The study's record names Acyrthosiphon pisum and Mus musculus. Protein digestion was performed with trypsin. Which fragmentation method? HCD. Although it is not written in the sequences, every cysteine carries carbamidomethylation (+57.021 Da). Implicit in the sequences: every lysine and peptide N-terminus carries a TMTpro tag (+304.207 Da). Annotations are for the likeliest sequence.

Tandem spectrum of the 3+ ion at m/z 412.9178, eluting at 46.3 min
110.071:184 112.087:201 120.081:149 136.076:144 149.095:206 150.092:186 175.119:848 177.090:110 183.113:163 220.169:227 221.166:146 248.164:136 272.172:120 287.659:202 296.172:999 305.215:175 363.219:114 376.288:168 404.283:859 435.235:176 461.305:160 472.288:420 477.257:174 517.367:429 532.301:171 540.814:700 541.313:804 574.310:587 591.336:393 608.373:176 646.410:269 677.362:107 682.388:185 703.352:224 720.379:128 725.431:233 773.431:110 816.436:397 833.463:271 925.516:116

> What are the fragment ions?
175.12 → y1 +R
591.34 → y4 +PYR
296.17 → y4 2+
720.38 → y5 +E
833.46 → y6 +I
404.28 → b1 +V
517.37 → b2 +I
646.41 → b3 +E
477.26 → y3-NH3
574.31 → y4-NH3
287.66 → y4-NH3 2+
703.35 → y5-NH3
816.44 → y6-NH3
376.29 → a1
112.09 → R-NH3 immonium
136.08 → Y immonium
305.22 → whole tag

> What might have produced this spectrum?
{"VIEPYRR": "95%"}

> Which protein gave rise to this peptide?
Protein prune homolog 2 (Prune2, Q52KR3, Mus musculus), residues 2882 to 2888.

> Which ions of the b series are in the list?
b1, b2 and b3.